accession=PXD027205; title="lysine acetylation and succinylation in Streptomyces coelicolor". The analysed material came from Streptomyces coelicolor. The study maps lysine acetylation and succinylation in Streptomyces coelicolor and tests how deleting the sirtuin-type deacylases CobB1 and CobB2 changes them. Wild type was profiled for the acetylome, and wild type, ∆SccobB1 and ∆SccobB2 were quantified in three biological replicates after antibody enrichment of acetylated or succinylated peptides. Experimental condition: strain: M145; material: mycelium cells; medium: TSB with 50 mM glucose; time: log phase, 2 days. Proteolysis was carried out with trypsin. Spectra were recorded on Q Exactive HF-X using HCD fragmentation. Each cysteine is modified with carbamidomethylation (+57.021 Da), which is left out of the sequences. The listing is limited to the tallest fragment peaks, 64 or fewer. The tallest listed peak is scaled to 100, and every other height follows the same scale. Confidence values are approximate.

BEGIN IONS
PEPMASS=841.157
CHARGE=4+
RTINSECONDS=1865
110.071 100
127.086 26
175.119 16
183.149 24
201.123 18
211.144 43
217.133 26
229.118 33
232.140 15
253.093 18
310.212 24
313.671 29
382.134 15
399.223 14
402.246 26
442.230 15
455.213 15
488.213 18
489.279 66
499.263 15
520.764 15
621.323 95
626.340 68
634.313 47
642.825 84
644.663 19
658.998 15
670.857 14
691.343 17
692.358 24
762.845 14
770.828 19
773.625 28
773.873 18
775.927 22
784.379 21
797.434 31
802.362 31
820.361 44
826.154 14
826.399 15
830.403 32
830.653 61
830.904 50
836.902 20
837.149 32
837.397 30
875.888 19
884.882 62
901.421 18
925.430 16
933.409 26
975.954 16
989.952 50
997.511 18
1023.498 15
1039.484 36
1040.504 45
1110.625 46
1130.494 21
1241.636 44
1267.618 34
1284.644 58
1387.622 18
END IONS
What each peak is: {"y1 +R": 175.119, "y2 +G": 232.140, "y4 +GL": 402.246, "y5 +S": 489.279, "y6 +H": 626.340, "y6++": 313.671, "y7 +K(+43.01)": 797.434, "y7++": 399.223, "y10++ +GGE": 520.764, "y12 +PF": 1284.644, "y12++": 642.825, "y13++ +V": 692.358, "y18+++": 658.998, "b2 +ID": 229.118, "b7": 802.362, "b8 +V": 901.421, "b10 +ND": 1130.494, "b13 +GTV": 1387.622, "b14++ +H": 762.845, "b15++ +D": 820.361, "b16++ +E": 884.882, "b17++ +P": 933.409, "b18++ +I": 989.952, "b19++ +V": 1039.484, "y10-NH3": 1023.498, "y12-NH3": 1267.618, "y12-NH3++": 634.313, "a2": 201.123, "precursor-NH3++++": 836.902, "PI-CO internal": 183.149, "PI internal": 211.144, "HD internal": 253.093, "PIV internal": 310.212, "HDE internal": 382.134, "DEPI internal": 455.213, "PFGGE internal": 488.213, "imm(H)": 110.071, "precursor-NH3++++ 13C": 837.149, "precursor-NH3++++ 13C2": 837.397}
Putative peptide: IDTGMFHVNDGTVHDEPIVPFGGEK(+43.01)HSGLGR, 0.90
Chemical formula: C146H221N43O47S
Intensity explained: 64%
Bond coverage: 18 of 30
From protein: Aldehyde dehydrogenase (SCO3420, Q9X8J9)
Protein positions: 429-459
Taxon: Streptomyces coelicolor